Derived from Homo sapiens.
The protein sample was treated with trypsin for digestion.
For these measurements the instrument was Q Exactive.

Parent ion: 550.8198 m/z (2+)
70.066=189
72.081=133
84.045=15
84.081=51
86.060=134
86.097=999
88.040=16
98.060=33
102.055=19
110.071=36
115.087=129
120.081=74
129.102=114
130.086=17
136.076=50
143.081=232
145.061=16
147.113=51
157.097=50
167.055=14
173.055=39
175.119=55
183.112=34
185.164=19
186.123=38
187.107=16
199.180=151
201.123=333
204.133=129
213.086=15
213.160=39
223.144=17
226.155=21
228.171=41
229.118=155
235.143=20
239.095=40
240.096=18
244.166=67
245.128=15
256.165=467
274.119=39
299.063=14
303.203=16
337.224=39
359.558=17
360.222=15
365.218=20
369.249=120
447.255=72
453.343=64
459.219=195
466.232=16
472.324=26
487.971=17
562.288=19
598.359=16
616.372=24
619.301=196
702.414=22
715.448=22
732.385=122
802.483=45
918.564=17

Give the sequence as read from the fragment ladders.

The precursor is at m/z 550.8198, its charge is 2+, and its neutral mass is 1099.625 Da.

From the C-terminus, the y series, with water plus one proton (19.018) as its origin:
y1 147.113: +128.095 = K
y2 204.133: +57.020 = G
y3 303.203: +99.070 = V
y4 360.222: +57.019 = G
y5 447.255: +87.033 = S
y6 562.288: +115.033 = D
y7 619.301: +57.013 = G
y8 732.385: +113.084 = L/I
Last y ion to MH+: 368.25 = unidentified residues

b ions, from the N-terminus, starting at a proton (1.007):
b 143.081: +142.074 = possibly A + A
b 256.165: +113.084 = L/I
b 369.249: +113.084 = L/I

That gives [142.074]LLLGDSGVGK; these steps do not settle the rest. L stands for leucine or isoleucine, which have the same mass.

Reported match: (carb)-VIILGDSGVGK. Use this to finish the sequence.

142.074 Da is (carb)-V, whose residues add up to 142.074.
Total: 1099.624 Da calculated, 1099.625 Da from the precursor.

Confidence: probable
Fragment annotation:
72.08 → imm(V)
84.08 → imm(K-NH3)
86.10 → imm(L/I)
88.04 → imm(D)
115.09 → a1
129.10 → y1-H2O
130.09 → y1-NH3
143.08 → b1
145.06 → internal-SG
147.11 → y1
157.10 → internal-GV
173.06 → internal-GD
186.12 → y2-H2O
187.11 → y2-NH3
204.13 → y2
228.17 → a2
256.17 → b2
303.20 → y3
360.22 → y4
369.25 → b3
447.26 → y5
562.29 → y6
619.30 → y7
732.39 → y8